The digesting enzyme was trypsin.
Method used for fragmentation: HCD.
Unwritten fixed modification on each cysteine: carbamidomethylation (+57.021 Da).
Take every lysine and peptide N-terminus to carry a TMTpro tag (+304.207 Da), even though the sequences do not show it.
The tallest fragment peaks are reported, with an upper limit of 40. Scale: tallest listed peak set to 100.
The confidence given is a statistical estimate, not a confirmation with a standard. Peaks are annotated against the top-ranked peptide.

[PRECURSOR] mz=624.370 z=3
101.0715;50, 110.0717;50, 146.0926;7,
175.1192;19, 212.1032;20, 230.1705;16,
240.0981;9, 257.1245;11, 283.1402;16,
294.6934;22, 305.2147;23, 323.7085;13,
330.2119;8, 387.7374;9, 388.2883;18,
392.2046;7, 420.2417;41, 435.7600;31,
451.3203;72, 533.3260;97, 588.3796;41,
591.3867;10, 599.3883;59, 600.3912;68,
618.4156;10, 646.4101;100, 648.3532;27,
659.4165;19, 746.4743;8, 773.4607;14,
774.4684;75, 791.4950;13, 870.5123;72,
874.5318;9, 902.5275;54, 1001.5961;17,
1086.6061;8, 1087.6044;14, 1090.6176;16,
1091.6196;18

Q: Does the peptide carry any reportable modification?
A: No, none to report.

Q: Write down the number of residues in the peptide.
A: Number of residues: 11.

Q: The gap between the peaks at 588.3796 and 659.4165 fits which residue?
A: The separation is 71.0369, consistent with alanine (A) at residue mass 71.0371.

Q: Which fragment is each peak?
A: y_1+ 451.3203, y_2+ 588.3796, y_2++ 294.6934, y_3+ 659.4165, y_3++ 330.2119, y_4+ 773.4607, y_5+ 870.5123, y_5++ 435.7600, b_1+ 420.2417, b_2+ 533.3260, b_3+ 646.4101, b_4+ 774.4684, b_5+ 902.5275, b_6+ 1001.5961, a_3+ 618.4156, a_4+ 746.4743, a_5+ 874.5318, PN internal 212.1032, QQ internal 257.1245, PNA internal 283.1402, Imm-Q 101.0715, Imm-H 110.0717, intact tag 305.2147

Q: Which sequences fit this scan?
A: DLLQQVPNAHK
ID confidence: 0.99

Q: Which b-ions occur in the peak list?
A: b1, b2, b3, b4, b5 and b6.

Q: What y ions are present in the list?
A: y1, y2, y3, y4 and y5.

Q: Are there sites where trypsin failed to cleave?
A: None were missed.